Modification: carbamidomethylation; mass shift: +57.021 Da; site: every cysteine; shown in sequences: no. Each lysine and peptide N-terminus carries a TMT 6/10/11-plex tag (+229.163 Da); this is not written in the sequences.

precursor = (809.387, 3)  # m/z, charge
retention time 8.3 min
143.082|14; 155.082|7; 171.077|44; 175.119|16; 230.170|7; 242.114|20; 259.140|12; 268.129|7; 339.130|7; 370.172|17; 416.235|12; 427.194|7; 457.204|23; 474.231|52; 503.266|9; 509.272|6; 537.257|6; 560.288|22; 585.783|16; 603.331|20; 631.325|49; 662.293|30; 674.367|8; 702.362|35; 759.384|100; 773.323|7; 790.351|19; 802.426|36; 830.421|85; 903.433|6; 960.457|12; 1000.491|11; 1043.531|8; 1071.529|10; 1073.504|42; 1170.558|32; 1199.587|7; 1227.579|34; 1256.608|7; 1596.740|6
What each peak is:
175.119 → y1+
474.231 → y4+
662.293 → y6+
790.351 → y7+
903.433 → y8+
960.457 → y9+
1073.504 → y10+
537.257 → y10++
1170.558 → y11+
585.783 → y11++
1227.579 → y12+
1596.740 → y16+
416.235 → b2+
503.266 → b3+
560.288 → b4+
631.325 → b5+
702.362 → b6+
759.384 → b7+
830.421 → b8+
1000.491 → b10+
1071.529 → b11+
1199.587 → b12+
1256.608 → b13+
457.204 → y4-NH3+
773.323 → y7-NH3+
603.331 → a5+
674.367 → a6+
802.426 → a8+
1043.531 → a11+
143.082 → internal AA
155.082 → internal GP
171.077 → internal P[Oxidation]G
242.114 → internal GAP[Oxidation]
268.129 → internal GPP[Oxidation]
370.172 → internal P[Oxidation]GAQ
427.194 → internal P[Oxidation]GAQG
509.272 → internal PP[Oxidation]GLQ
230.170 → whole tag
Candidate peptides:
1. GESGAAGAP[Oxidation]GAQGPP[Oxidation]GLQGMP[Oxidation]GER (moderate)
Measured neutral mass: 2425.139 Da

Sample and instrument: Sample organism: Danio rerio. The sample: material: testis; time: 21 days exposure. Enzymatic digestion was performed using trypsin. Instrument used: Q Exactive.